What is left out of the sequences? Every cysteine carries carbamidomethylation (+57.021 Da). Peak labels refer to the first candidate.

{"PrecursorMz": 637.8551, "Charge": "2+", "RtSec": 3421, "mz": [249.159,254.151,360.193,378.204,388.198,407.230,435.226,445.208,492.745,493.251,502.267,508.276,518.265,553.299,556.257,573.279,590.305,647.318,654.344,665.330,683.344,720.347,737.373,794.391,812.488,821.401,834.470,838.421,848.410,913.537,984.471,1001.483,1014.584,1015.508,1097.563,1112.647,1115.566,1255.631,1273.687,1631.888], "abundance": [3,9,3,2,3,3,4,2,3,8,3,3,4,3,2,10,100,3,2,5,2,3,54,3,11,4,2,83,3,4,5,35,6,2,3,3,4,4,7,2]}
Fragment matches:
* 812.488 = y7
* 913.537 = y8
* 1014.584 = y9
* 1015.508 = b9
* 445.208 = b4-H2O
First choice: YPTTPINIDIK 90%
Modifications: none
Molecular formula: C59H95N13O18
Theoretical neutral mass: 1273.6918 Da
Mass error: +3.0 ppm
Order not fixed by the main ion series: Y1-P2, P5-D9, I10-K11
Probable co-eluting peptide: GTLYTFPGNFR (2+), giving b4 435.226, y4 493.251, y5 590.305, b6 683.344, y6 737.373, y7 838.421, y8 1001.483

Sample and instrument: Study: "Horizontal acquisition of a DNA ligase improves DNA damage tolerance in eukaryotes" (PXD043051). Source species: Adineta vaga. Soluble protein extraction by Dounce lysis, dialysis, FASP tryptic digestion, nanoUHPLC (C18 25 cm) on timsTOF Pro (Bruker) nanoLC-MS/MS. Experimental condition: material: whole animal soluble protein extract. Digest: trypsin. The mass spectrometer used for acquisition was timsTOF Pro.